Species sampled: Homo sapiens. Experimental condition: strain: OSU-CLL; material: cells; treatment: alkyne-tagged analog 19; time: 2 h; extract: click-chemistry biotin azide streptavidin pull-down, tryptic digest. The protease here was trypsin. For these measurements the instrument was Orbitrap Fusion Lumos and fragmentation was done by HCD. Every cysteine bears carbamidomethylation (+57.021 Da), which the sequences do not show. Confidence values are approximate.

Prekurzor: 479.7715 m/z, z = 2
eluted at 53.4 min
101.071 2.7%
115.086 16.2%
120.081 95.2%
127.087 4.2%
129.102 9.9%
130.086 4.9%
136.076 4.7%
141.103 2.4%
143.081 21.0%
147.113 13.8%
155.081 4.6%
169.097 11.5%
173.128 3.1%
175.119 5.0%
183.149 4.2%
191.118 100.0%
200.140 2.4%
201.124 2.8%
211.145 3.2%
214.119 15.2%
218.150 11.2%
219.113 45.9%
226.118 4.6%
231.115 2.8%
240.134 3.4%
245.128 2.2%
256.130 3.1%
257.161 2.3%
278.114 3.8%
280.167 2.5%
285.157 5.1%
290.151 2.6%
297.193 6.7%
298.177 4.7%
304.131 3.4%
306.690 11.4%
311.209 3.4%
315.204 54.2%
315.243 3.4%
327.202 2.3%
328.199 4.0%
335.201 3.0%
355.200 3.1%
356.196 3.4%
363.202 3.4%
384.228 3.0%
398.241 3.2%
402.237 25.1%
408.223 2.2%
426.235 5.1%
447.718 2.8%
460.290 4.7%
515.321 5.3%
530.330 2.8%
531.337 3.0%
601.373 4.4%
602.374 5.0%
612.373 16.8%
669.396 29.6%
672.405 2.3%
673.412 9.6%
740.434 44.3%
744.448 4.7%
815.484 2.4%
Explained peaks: 120.081 -> Imm-F; 127.087 -> GP-CO internal; 129.102 -> y1-H2O; 130.086 -> y1-NH3; 141.103 -> PA-CO internal; 147.113 -> y1; 155.081 -> GP internal; 169.097 -> PA internal; 183.149 -> PL-CO internal; 191.118 -> a2; 200.140 -> y2-H2O; 201.124 -> y2-NH3; 211.145 -> PL internal; 218.150 -> y2; 219.113 -> b2; 226.118 -> AGP internal; 256.130 -> SPA internal; 290.151 -> b3; 297.193 -> y3-H2O; 298.177 -> y3-NH3; 306.690 -> y6++; 315.204 -> y3; 335.201 -> y7++; 355.200 -> GPLS internal; 384.228 -> y4-H2O; 402.237 -> y4; 515.321 -> y5; 612.373 -> y6; 669.396 -> y7; 740.434 -> y8
Peptide: AFAGPLSPAK (confident, 99%)
PTMs: none | Calculated monoisotopic mass: 957.5284 Da | Error: +0.1 ppm | Backbone bonds with an ion: 8 of 9 | Residues whose order the peaks leave open: A1-F2